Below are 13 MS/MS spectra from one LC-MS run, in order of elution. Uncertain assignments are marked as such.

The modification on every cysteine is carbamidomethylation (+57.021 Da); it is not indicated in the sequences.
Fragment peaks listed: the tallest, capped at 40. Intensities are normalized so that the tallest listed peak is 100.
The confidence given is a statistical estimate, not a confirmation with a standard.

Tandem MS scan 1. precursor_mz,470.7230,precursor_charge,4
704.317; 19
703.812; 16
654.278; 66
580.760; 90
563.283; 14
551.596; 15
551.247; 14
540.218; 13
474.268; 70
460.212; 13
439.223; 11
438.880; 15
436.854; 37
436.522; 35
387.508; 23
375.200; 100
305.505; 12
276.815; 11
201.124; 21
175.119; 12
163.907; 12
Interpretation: DIHHEDREQM[Oxidation]VVAER
ID confidence: high
PTMs: oxidation on M10
Formula: C76H122N26O28S
Precursor error: -0.7 ppm
Explained intensity: 79%
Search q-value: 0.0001
From protein: 18 kDa heat shock protein (FEAC_27360, A0A0D8FTF7)
Residues: 68-82
Taxon: Ferrimicrobium acidiphilum
Fragment assignments: y1 at 175.119, a2 at 201.124, y3 at 375.200, b9 3+ at 387.508, b10 3+ at 436.522, b10 3+ isotope at 436.854, y4 at 474.268, b9 2+ at 580.760, b10 2+ at 654.278, b11 2+ at 703.812, b11 2+ isotope at 704.317

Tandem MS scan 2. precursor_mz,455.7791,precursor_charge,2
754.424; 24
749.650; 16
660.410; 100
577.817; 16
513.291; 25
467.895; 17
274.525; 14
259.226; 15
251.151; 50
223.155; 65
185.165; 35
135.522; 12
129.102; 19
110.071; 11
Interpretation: HIPVFVAK
ID confidence: low
Fragment assignments: immonium H at 110.071, y1-H2O at 129.102, a2 at 223.155, b2 at 251.151, y6 at 660.410

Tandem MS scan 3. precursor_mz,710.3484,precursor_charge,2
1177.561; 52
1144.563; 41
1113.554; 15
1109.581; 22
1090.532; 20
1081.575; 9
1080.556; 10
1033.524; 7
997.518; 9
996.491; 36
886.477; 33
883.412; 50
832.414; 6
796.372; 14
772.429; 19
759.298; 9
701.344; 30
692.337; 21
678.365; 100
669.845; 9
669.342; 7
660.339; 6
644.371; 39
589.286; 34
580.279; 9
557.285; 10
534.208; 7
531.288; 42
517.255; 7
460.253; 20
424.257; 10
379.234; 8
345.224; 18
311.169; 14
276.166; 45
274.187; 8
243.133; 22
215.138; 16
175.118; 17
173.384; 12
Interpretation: LESGM[Oxidation]NQLADAVR
ID confidence: very high
PTMs: oxidation on M5
Formula: C57H98N18O22S
Precursor error: -0.1 ppm
Explained intensity: 47%
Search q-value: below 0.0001
From protein: Chaperonin GroEL (groL2, A0A0D8FWT3)
Residues: 15-27
Taxon: Ferrimicrobium acidiphilum
Fragment assignments: y1 at 175.118, a2 at 215.138, b2 at 243.133, y2 at 274.187, y3 at 345.224, y4 at 460.253, y9 2+ at 517.255, y5 at 531.288, y11-CH4SO 2+ at 557.285, y11-H2O 2+ at 580.279, y11 2+ at 589.286, y6 at 644.371, precursor-H2O 2+ at 701.344, b7-NH3 at 759.298, y7 at 772.429, y8 at 886.477, y10 at 1090.532, y11 at 1177.561

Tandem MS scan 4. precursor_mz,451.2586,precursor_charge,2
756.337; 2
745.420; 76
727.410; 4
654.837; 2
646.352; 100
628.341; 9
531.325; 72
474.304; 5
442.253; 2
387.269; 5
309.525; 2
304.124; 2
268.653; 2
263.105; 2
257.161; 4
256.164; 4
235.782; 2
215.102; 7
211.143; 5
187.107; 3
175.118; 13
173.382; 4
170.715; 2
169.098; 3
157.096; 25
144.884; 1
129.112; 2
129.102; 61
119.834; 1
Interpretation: GVVDGSLVR
ID confidence: very high
PTMs: none
Formula: C38H68N12O13
Precursor error: -0.3 ppm
Explained intensity: 93%
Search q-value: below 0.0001
From protein: Putative formate dehydrogenase (FEAC_13830, A0A0D8FUU6)
Residues: 865-873
Taxon: Ferrimicrobium acidiphilum
Fragment assignments: a2 at 129.102, immonium R at 129.112, b2 at 157.096, y1 at 175.118, int. VD-CO at 187.107, int. VD at 215.102, b3 at 256.164, y2-NH3 at 257.161, y3 at 387.269, precursor-H2O 2+ at 442.253, y4 at 474.304, y5 at 531.325, b7 at 628.341, y6 at 646.352, b8 at 727.410, y7 at 745.420

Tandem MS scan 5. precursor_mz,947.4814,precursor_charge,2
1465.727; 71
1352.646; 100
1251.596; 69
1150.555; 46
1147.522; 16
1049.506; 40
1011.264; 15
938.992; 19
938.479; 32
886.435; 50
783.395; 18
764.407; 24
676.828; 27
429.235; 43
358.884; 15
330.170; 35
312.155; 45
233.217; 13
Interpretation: DTLVLTTTYHTETGSVR
ID confidence: high
PTMs: none
Formula: C81H132N22O30
Precursor error: +0.1 ppm
Explained intensity: 82%
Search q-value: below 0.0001
From protein: Trehalase (FEAC_05640, A0A0D8FX71)
Residues: 70-86
Taxon: Ferrimicrobium acidiphilum
Fragment assignments: b3-H2O at 312.155, b3 at 330.170, b4 at 429.235, y12 2+ at 676.828, y8 at 886.435, precursor-H2O 2+ at 938.479, y9 at 1049.506, y10 at 1150.555, y11 at 1251.596, y12 at 1352.646, y13 at 1465.727

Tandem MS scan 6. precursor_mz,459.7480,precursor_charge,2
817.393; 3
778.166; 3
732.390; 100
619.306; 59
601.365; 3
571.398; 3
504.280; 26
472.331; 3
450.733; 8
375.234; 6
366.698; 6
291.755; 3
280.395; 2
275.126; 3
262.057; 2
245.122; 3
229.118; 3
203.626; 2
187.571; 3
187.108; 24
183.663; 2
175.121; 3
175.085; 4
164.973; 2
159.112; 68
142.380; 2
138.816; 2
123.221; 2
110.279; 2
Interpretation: SVIDELSR
ID confidence: very high
PTMs: none
Formula: C38H67N11O15
Precursor error: -0.4 ppm
Explained intensity: 85%
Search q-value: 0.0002
From protein: Large ribosomal subunit protein uL1 (rplA, A0A0D8FYQ8)
Residues: 189-196
Taxon: Ferrimicrobium acidiphilum
Fragment assignments: a2 at 159.112, y1 at 175.121, b2 at 187.108, int. ID at 229.118, y2-NH3 at 245.122, y6 2+ at 366.698, y3 at 375.234, y4 at 504.280, y5 at 619.306, y6 at 732.390

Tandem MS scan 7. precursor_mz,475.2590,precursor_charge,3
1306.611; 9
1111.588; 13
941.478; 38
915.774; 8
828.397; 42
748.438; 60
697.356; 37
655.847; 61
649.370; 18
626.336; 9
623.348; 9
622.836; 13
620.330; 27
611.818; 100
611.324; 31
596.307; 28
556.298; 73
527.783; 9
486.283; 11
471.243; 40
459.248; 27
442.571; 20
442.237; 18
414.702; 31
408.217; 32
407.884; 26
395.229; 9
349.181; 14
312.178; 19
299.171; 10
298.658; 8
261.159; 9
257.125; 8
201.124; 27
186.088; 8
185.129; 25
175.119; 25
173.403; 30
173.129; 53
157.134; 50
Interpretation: LAQGLLMTHFHR
ID confidence: very high
PTMs: none
Formula: C64H102N20O15S
Precursor error: -0.2 ppm
Explained intensity: 67%
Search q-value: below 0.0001
From protein: Cobalt-precorrin-5B C(1)-methyltransferase (cbiD, A0A0D8FYE3)
Residues: 253-264
Taxon: Ferrimicrobium acidiphilum
Fragment assignments: a2 at 157.134, y1 at 175.119, b2 at 185.129, int. QG at 186.088, int. AQG at 257.125, y4 2+ at 298.658, int. QGL at 299.171, y2 at 312.178, y5 2+ at 349.181, y6 2+ at 414.702, y3 at 459.248, y7 2+ at 471.243, y8 2+ at 527.783, y9 2+ at 556.298, y4 at 596.307, y10-H2O 2+ at 611.324, y10-NH3 2+ at 611.818, y10 2+ at 620.330, y11 2+ at 655.847, y5 at 697.356, y6 at 828.397, y7 at 941.478, y9 at 1111.588

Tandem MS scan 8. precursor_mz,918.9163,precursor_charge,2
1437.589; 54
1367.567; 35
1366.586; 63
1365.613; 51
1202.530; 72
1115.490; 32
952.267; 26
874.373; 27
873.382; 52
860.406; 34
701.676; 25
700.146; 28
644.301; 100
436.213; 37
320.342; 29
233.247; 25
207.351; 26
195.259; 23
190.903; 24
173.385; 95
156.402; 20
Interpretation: EIGTAYSELNDPDEQR
ID confidence: high
PTMs: none
Formula: C76H117N21O32
Precursor error: +0.4 ppm
Explained intensity: 35%
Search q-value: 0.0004
From protein: Lysine--tRNA ligase (lysS, A0A0D8FV51)
Residues: 396-411
Taxon: Ferrimicrobium acidiphilum
Fragment assignments: y5 at 644.301, y7 at 873.382, y9 at 1115.490, y10 at 1202.530, y11 at 1365.613

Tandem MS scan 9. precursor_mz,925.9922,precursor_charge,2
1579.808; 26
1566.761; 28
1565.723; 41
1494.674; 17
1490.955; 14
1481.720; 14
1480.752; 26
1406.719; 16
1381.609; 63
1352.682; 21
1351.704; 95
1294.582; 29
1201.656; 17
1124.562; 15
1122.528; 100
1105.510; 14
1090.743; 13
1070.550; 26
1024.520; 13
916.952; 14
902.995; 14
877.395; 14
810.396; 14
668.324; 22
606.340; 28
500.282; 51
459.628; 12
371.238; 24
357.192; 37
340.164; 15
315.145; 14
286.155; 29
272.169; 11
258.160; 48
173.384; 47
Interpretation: WQLPDRVEVIDEVPR
ID confidence: high
PTMs: none
Formula: C83H131N23O25
Precursor error: +0.6 ppm
Explained intensity: 31%
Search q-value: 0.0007
From protein: Long-chain-fatty-acid--CoA ligase (FEAC_00250, A0A0D8FY06)
Residues: 496-510
Taxon: Ferrimicrobium acidiphilum
Fragment assignments: y2 at 272.169, b2 at 315.145, y3 at 371.238, y4 at 500.282, y10 2+ at 606.340, b8 at 1024.520, b11 at 1351.704, y12-NH3 at 1406.719, b12 at 1480.752, b13 at 1579.808
Likely interfering peptide: WVALSGDPEDIYATDAK [z=2] - b2 at 286.155, b3 at 357.192, y6 at 668.324, y10 at 1122.528, y12 at 1294.582, y13 at 1381.609, y15 at 1565.723

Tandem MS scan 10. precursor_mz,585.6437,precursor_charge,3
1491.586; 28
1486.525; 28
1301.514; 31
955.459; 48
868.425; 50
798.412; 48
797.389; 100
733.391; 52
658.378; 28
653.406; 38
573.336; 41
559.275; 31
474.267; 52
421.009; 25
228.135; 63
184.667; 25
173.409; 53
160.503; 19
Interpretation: VQVVLGGFSAGM[Oxidation]FDAIK
ID confidence: high
PTMs: oxidation on M12
Formula: C80H127N19O23S
Precursor error: +1.1 ppm
Explained intensity: 46%
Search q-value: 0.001
From protein: NMT1/THI5 like protein (FEAC_16880, A0A0D8FTJ8)
Residues: 92-108
Taxon: Ferrimicrobium acidiphilum
Fragment assignments: b2 at 228.135, b7 at 653.406, y7-CH4SO at 733.391, y7 at 797.389, y8 at 868.425, y9 at 955.459

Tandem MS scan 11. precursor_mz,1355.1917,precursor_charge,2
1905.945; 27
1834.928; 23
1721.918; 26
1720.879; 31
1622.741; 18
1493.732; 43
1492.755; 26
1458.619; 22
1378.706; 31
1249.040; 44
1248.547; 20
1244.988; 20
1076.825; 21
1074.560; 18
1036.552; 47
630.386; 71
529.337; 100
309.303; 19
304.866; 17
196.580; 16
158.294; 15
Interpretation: VISLQTYANNIDSM[Oxidation]ASNQITPTAIK
ID confidence: low
Fragment assignments: y5 at 529.337, y6 at 630.386, y14 at 1492.755

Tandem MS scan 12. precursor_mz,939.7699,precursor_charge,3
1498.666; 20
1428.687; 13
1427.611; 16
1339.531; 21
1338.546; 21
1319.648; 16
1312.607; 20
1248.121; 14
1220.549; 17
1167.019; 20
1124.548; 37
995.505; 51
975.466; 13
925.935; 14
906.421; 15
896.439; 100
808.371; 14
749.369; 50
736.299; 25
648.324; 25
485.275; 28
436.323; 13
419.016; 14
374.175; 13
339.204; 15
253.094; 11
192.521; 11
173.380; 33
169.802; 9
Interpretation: GVSLQPSCYLDVADGMEVFTESDAVK
ID confidence: high
PTMs: only the fixed ones
Formula: C121H189N29O44S2
Precursor error: -0.2 ppm
Explained intensity: 66%
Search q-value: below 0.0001
From protein: NADH-quinone oxidoreductase (nqo3, A0A0D8FYQ4)
Residues: 61-86
Taxon: Ferrimicrobium acidiphilum
Fragment assignments: b4-H2O at 339.204, b5 at 485.275, y6 at 648.324, int. PSCYLD at 736.299, y7 at 749.369, y8 at 896.439, y9 at 995.505, y10 at 1124.548, y21 2+ at 1167.019, b11 at 1220.549, y12 at 1312.607, b12 at 1319.648, y13 at 1427.611, y14 at 1498.666

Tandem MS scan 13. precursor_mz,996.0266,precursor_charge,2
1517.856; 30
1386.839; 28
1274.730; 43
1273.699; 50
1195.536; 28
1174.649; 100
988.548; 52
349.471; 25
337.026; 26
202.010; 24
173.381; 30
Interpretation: AALSDM[Oxidation]IVSVEQAIATISR
ID confidence: low
Fragment assignments: y9 at 988.548, y11 at 1174.649, y12 at 1273.699

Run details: This sample is of Ferrimicrobium acidiphilum DSM 19497 origin. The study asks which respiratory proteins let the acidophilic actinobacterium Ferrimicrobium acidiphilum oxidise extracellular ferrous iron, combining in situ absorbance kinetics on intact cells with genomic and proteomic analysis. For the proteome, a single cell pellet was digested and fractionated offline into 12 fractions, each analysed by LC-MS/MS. The sample: strain: DSM 19497; material: cells. Digestion: trypsin. Acquisition: HCD on Orbitrap Fusion.